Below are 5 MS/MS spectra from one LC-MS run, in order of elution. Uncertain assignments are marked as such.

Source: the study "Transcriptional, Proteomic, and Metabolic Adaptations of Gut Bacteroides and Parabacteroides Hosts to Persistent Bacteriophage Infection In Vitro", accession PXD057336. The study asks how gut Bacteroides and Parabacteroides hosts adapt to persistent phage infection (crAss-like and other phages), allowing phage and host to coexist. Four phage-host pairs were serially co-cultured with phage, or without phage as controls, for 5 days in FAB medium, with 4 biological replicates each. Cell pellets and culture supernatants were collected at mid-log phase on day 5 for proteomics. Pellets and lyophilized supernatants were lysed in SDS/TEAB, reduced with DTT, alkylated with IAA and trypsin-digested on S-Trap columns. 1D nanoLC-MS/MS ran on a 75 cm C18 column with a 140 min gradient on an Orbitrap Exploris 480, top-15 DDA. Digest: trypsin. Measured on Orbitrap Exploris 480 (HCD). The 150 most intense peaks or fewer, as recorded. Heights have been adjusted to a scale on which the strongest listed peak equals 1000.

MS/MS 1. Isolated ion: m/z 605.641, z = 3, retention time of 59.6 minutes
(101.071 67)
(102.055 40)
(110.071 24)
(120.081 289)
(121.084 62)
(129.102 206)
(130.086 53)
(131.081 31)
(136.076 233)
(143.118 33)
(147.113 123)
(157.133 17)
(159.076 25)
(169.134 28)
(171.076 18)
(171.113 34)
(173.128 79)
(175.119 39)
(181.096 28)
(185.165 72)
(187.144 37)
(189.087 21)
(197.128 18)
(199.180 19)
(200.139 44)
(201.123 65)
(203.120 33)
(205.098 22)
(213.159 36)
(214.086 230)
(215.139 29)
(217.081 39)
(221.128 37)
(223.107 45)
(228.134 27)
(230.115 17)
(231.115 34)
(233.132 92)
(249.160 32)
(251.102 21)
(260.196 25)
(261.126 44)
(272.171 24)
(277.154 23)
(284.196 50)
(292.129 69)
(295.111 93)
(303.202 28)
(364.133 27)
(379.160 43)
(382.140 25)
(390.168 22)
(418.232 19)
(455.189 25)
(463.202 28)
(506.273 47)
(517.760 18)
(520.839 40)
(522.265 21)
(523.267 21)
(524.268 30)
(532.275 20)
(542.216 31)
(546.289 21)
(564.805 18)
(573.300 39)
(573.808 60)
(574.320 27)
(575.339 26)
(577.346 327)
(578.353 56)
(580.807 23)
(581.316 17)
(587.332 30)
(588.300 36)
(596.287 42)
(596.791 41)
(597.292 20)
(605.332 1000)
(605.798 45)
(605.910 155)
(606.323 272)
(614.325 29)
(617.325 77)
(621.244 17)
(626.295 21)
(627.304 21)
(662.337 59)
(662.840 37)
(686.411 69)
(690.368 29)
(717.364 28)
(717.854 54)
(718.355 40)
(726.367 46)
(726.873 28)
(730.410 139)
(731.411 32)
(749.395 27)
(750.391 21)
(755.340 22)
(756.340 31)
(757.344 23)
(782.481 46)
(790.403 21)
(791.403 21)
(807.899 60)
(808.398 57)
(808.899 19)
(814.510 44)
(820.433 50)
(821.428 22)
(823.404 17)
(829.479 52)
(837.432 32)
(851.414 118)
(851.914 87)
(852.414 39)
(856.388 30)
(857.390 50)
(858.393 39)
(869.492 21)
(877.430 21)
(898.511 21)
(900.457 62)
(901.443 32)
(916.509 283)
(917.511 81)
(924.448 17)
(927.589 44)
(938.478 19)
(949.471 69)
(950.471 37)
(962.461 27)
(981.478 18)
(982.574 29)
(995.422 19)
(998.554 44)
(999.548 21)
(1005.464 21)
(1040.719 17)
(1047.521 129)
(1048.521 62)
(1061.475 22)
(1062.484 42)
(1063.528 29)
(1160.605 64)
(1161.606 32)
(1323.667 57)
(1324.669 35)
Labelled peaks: 147.113 y1 +K, 900.457 y8, 1047.521 y9 +F, 524.268 y9^2, 1160.605 y10 +I, 580.807 y10^2, 1323.667 y11 +Y, 662.337 y11^2, 726.367 y12^2 +Q, 807.899 y13^2 +Y, 851.414 y14^2 +S, 201.123 b2 +IS, 129.102 y1-H2O, 130.086 y1-NH3, 717.364 y12-H2O^2, 717.854 y12-NH3^2, 173.128 a2, 379.160 int. SYQ, 455.189 int. YQY, 101.071 immonium Q, 120.081 immonium F, 136.076 immonium Y, 121.084 immonium F 13C, 662.840 y11^2 13C, 718.355 y12-NH3^2 13C, 726.873 y12^2 13C, 808.398 y13^2 13C, 808.899 y13^2 13C2, 851.914 y14^2 13C, 852.414 y14^2 13C2, 1048.521 y9 13C, 1161.606 y10 13C, 1324.669 y11 13C
Suggested sequence: ISYQYIFSD[Dehydrated]KNNNVK
Match probability: 55%
Other candidates: ISYQYIFS[Dehydrated]DKNNNVK, probability 35%
Too few site-determining ions to place the modification firmly.
Neutral mass: 1813.901 Da

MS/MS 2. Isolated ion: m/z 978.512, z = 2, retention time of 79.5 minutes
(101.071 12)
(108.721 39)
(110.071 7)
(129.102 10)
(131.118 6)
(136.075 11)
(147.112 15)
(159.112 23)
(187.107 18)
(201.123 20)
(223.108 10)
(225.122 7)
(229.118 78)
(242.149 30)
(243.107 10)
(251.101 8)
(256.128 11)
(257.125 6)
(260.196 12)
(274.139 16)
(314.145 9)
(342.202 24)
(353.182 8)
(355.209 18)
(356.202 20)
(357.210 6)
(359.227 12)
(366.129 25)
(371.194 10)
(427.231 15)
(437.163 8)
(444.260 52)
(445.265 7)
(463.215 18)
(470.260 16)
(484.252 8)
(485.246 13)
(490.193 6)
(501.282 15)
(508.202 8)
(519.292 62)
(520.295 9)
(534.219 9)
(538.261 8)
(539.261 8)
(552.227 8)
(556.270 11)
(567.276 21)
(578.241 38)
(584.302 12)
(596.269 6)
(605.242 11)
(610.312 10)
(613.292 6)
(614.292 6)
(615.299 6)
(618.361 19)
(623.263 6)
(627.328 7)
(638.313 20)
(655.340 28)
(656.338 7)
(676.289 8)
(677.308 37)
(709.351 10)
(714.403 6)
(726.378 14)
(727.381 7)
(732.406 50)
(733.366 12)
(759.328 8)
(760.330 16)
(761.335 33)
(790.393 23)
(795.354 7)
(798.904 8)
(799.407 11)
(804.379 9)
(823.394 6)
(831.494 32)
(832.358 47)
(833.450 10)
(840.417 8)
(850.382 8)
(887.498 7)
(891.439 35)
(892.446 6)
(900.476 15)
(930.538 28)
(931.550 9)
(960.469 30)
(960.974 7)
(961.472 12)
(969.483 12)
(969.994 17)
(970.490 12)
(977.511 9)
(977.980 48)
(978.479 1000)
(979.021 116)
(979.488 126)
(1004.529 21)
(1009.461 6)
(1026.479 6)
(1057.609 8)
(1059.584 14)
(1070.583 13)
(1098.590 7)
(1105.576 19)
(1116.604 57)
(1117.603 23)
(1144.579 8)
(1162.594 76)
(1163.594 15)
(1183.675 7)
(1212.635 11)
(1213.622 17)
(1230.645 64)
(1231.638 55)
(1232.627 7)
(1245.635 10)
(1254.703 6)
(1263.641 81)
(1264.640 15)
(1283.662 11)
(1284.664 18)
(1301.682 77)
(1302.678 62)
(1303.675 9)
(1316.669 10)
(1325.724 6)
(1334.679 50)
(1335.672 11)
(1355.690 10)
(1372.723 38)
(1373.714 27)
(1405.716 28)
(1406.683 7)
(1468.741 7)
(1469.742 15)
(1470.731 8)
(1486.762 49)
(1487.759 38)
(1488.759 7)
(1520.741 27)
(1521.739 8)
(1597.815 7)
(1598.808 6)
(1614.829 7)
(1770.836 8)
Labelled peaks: 147.112 y1 +K, 260.196 y2 +I, 519.292 y4 +GW[Oxidation], 618.361 y5 +V, 732.406 y6 +N, 930.538 y8 +VV, 1059.584 y9 +E, 1116.604 y10 +G, 1230.645 y11 +N, 1301.682 y12 +A, 1372.723 y13 +A, 1486.762 y14 +N, 1614.829 y15 +Q, 229.118 b2 +VE, 342.202 b3 +L, 470.260 b4 +Q, 584.302 b5 +N, 655.340 b6 +A, 726.378 b7 +A, 840.417 b8 +N, 1026.479 b10 +GE, 129.102 y1-H2O, 444.260 y3-H2O, 501.282 y4-H2O, 1098.590 y10-H2O, 1212.635 y11-H2O, 1213.622 y11-NH3, 1283.662 y12-H2O, 1284.664 y12-NH3, 1355.690 y13-NH3, 1468.741 y14-H2O, 1469.742 y14-NH3, 798.904 y15-H2O^2, 799.407 y15-NH3^2, 567.276 b5-NH3, 638.313 b6-NH3, 709.351 b7-NH3, 823.394 b8-NH3, 1009.461 b10-NH3, 201.123 a2, 969.994 parent-NH3^2, 242.149 int. LQ, 243.107 int. QN, 257.125 int. NAA, 314.145 int. QNA, 353.182 int. ELQ-H2O, 371.194 int. ELQ, 427.231 int. LQNA, 101.071 immonium Q, 445.265 y3-H2O 13C, 520.295 y4 13C, 656.338 b6 13C, 727.381 b7 13C, 931.550 y8 13C, 970.490 parent-NH3^2 13C, 1117.603 y10 13C, 1231.638 y11 13C, 1302.678 y12 13C, 1303.675 y12 13C2, 1487.759 y14 13C, 1488.759 y14 13C2
Suggested sequence: VELQNAANGEVVNVGW[Oxidation]IK
Match probability: 75%
Other candidates: -
Neutral mass: 1955.009 Da

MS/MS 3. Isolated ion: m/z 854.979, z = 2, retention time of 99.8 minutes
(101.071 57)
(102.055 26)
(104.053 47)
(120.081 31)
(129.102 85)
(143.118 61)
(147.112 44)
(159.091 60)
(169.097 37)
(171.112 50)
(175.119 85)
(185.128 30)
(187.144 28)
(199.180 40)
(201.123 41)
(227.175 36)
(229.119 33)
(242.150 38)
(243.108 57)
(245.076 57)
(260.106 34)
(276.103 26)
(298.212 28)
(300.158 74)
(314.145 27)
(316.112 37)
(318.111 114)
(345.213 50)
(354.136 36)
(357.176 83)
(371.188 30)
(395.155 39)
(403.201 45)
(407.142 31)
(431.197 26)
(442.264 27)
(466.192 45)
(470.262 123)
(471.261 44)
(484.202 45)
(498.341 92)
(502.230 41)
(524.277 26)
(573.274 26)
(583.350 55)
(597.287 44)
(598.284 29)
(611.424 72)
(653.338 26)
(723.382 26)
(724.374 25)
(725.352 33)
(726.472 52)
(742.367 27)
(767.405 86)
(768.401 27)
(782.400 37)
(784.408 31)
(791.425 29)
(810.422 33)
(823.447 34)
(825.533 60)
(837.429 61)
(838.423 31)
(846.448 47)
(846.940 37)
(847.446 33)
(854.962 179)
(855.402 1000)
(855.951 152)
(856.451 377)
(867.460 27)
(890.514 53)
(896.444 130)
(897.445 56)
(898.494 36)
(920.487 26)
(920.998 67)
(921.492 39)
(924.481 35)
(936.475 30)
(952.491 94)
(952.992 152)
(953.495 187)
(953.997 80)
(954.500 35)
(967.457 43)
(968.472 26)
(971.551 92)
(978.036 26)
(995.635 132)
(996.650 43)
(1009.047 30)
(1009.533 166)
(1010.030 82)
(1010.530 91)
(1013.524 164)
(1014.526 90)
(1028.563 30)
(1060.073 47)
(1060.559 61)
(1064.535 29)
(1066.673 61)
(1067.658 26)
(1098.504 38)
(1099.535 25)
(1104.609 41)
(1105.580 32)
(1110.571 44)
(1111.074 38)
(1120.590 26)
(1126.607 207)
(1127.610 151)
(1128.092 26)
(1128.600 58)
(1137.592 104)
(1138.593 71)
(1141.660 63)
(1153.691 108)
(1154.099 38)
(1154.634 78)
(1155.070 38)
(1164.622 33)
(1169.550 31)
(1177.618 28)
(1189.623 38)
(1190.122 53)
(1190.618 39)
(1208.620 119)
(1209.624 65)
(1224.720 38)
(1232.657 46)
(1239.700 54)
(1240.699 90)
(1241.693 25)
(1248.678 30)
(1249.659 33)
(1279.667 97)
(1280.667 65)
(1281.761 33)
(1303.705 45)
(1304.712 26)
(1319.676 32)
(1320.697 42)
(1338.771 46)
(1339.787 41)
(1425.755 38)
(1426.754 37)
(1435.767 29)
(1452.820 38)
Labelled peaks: 147.112 y1 +K, 345.213 y3 +PT, 898.494 y9, 1013.524 y10 +D, 1126.607 y11 +L, 1239.700 y12 +I, 1425.755 y14 +DA, 171.112 b2 +GI, 470.262 b5 +IDA, 583.350 b6 +I, 129.102 y1-H2O, 143.118 a2, 442.264 a5, 471.261 b5 13C, 1014.526 y10 13C, 1127.610 y11 13C, 1426.754 y14 13C
Suggested sequence: GIIDAILDGSID[Dehydrated]KAPTK
Match probability: 25%
Other candidates: GIIDAILDGS[Dehydrated]IDKAPTK, probability 15%
Too few site-determining ions to place the modification firmly.
Neutral mass: 1707.943 Da

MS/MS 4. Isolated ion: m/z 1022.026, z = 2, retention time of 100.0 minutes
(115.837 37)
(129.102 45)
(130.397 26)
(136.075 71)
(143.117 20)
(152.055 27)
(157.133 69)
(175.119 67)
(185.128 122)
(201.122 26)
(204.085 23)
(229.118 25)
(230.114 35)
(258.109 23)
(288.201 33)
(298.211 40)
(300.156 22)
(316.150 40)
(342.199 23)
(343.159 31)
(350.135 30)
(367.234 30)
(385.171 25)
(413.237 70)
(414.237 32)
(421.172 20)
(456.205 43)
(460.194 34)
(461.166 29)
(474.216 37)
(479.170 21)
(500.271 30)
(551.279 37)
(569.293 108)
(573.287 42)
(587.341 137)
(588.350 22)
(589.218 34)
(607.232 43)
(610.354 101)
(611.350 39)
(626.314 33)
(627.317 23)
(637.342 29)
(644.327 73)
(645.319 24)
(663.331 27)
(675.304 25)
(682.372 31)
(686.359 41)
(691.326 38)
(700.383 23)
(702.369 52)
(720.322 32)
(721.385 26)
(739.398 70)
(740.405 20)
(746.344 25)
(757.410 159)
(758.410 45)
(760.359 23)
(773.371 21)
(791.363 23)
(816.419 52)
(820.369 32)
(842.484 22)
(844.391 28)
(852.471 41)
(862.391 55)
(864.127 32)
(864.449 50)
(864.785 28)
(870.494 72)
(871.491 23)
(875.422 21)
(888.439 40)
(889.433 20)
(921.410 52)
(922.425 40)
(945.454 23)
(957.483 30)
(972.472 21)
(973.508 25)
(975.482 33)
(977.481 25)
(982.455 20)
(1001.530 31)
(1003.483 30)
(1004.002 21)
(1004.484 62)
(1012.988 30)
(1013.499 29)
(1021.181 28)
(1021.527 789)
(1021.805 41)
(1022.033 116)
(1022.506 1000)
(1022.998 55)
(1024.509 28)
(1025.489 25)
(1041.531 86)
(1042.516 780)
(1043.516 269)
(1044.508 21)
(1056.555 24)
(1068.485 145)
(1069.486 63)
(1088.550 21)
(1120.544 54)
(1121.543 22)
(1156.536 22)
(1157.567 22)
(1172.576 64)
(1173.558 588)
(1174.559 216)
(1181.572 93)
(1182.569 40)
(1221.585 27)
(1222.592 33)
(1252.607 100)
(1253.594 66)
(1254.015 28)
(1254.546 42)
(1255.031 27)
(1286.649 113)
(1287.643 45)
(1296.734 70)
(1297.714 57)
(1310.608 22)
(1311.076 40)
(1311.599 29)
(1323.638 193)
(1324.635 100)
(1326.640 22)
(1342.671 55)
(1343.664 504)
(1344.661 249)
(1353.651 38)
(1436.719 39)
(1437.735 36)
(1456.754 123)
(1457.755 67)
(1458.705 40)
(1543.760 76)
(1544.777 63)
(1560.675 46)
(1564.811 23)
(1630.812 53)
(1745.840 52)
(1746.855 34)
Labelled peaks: 175.119 y1 +R, 288.201 y2 +I, 587.341 y5 +GEI, 702.369 y6 +N[Deamidated], 816.419 y7 +N, 945.454 y8 +E, 1042.516 y9 +P, 1173.558 y10 +M, 1286.649 y11 +I, 1343.664 y12 +G, 1456.754 y13 +L, 1543.760 y14 +S, 1630.812 y15 +S, 1745.840 y16 +D, 185.128 b2 +AI, 298.211 b3 +I, 413.237 b4 +D, 500.271 b5 +S, 700.383 b7 +SL, 757.410 b8 +G, 870.494 b9 +I, 1001.530 b10 +M, 1024.509 y9-H2O, 1025.489 y9-NH3, 1156.536 y10-NH3, 1326.640 y12-NH3, 663.331 y12-H2O^2, 569.293 b6-H2O, 682.372 b7-H2O, 739.398 b8-H2O, 852.471 b9-H2O, 157.133 a2, 201.122 int. SL, 229.118 int. ID, 300.156 int. GEI, 316.150 int. IDS, 414.237 b4 13C, 588.350 y5 13C, 740.405 b8-H2O 13C, 758.410 b8 13C, 871.491 b9 13C, 1043.516 y9 13C, 1174.559 y10 13C, 1287.643 y11 13C, 1344.661 y12 13C, 1457.755 y13 13C, 1746.855 y16 13C
Suggested sequence: AIIDSSLGIMPENN[Deamidated]GEIIR
Match probability: 98%
Other candidates: -
Modified residues: deamidation on N14
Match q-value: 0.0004
Protein's organism: Bacteroides intestinalis
Neutral mass: 2042.037 Da

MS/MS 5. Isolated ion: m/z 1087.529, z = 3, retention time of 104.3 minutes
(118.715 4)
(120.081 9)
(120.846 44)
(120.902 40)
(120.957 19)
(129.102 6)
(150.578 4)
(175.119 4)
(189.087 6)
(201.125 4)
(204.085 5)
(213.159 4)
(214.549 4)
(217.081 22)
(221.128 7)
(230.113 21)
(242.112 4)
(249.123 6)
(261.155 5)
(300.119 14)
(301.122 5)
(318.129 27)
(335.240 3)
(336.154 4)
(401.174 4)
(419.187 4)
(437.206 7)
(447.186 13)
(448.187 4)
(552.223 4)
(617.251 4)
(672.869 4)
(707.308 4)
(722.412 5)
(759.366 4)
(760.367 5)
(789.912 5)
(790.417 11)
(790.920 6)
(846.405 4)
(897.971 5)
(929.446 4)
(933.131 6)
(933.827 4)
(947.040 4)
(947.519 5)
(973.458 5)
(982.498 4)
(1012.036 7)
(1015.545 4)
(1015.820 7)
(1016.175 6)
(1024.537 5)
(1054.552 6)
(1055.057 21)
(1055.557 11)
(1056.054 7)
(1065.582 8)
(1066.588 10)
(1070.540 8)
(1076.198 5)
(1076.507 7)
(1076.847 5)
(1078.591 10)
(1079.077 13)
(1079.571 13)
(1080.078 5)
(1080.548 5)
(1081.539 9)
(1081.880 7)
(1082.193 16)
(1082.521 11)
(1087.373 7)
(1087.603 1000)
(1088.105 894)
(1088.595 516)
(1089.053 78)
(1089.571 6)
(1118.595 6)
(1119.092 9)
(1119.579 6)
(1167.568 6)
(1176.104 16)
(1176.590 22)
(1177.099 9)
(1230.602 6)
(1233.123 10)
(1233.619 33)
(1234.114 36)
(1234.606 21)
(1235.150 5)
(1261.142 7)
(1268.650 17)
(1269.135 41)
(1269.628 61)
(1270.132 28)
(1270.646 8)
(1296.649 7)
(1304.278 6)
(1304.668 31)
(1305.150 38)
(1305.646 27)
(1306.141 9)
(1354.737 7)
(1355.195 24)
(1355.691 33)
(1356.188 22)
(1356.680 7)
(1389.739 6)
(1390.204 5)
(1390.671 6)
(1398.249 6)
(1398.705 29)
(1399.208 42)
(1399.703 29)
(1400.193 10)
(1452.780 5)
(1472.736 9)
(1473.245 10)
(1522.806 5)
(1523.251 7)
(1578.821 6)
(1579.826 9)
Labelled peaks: 760.367 y7, 1230.602 y11, 1579.826 y14 +HVL, 790.417 y14^2, 1055.057 y19^2, 1176.104 y21^2 +NQ, 1233.619 y22^2 +D, 1269.135 y23^2 +A, 1304.668 y24^2 +A, 1355.195 y25^2 +T, 1398.705 y26^2 +S, 217.081 b2 +SE, 318.129 b3 +T, 552.223 b5 +FS, 1167.568 y21-NH3^2, 1390.204 y26-NH3^2, 300.119 b3-H2O, 447.186 b4-H2O, 189.087 a2, 1081.539 parent-H2O^3, 437.206 int. TFST, 120.081 immonium F, 301.122 b3-H2O 13C, 448.187 b4-H2O 13C, 790.920 y14^2 13C, 1055.557 y19^2 13C, 1056.054 y19^2 13C2, 1081.880 parent-H2O^3 13C, 1234.114 y22^2 13C, 1234.606 y22^2 13C2, 1269.628 y23^2 13C, 1270.132 y23^2 13C2, 1355.691 y25^2 13C, 1356.188 y25^2 13C2, 1356.680 y25^2 13C3, 1399.208 y26^2 13C, 1399.703 y26^2 13C2
Suggested sequence: SETFSTAADNQSEVTIHVLQGERPMAAQN[Deamidated]K
Match probability: 50%
Other candidates: SETFSTAADNQSEVTIHVLQGERPMAAQ[Deamidated]NK, probability 25%; SETFSTAADNQSEVTIHVLQ[Deamidated]GERPMAAQNK, probability 5%
Too few site-determining ions to place the modification firmly.
Neutral mass: 3259.565 Da